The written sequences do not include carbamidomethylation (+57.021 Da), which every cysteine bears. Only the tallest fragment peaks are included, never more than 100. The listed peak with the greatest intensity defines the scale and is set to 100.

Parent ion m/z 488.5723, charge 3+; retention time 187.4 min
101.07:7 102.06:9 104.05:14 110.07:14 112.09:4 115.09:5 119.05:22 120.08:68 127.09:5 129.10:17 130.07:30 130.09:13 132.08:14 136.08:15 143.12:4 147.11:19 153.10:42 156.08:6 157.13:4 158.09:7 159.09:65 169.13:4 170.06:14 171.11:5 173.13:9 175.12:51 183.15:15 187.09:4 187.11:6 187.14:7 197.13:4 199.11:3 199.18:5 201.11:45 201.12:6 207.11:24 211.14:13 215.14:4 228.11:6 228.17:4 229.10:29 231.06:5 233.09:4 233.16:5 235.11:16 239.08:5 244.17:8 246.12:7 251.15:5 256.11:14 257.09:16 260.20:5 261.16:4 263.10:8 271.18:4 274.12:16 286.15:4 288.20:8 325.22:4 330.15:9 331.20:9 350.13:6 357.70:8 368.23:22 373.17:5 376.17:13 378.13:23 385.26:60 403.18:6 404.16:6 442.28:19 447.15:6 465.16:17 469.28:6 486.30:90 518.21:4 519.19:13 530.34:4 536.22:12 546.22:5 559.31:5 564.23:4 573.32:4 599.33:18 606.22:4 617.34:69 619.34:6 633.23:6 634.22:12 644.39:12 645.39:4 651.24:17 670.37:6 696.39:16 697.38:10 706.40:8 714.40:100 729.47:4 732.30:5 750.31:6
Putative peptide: WSFDDVPMTPLR
Chance of being right: 0.99
Elemental formula: C67H98N16O19S
Precursor mass error: +2.4 ppm
Organism: Homo sapiens
Precursor neutral mass: 1462.695 Da
Residues whose order the peaks leave open: W1-S2, F3-D4
Annotated peaks: 175.12 is y1 | 288.20 is y2 | 385.26 is y3 | 486.30 is y4 | 617.34 is y5 | 714.40 is y6 | 357.70 is y6^2+ | 274.12 is b2 | 536.22 is b4 | 651.24 is b5 | 750.31 is b6 | 158.09 is y1-NH3 | 271.18 is y2-NH3 | 368.23 is y3-NH3 | 469.28 is y4-NH3 | 599.33 is y5-H2O | 696.39 is y6-H2O | 256.11 is b2-H2O | 403.18 is b3-H2O | 633.23 is b5-H2O | 732.30 is b6-H2O | 246.12 is a2 | 169.13 is int(VP-CO) | 171.11 is int(TP-CO) | 183.15 is int(PL-CO) | 197.13 is int(VP) | 199.11 is int(TP) | 201.11 is int(PM-CO) | 207.11 is int(SF-CO) | 211.14 is int(PL) | 229.10 is int(PM) | 231.06 is int(DD) | 233.09 is int(MT) | 235.11 is int(SF) | 263.10 is int(FD) | 350.13 is int(SFD) | 378.13 is int(FDD) | 465.16 is int(SFDD) | 104.05 is M immonium | 112.09 is R-NH3 immonium | 120.08 is F immonium | 159.09 is W immonium

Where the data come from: Biological source: Homo sapiens. Sample conditions: material: cell line; strain: OVCAR5. Proteins were cut into peptides with trypsin. Fragmentation mode: HCD.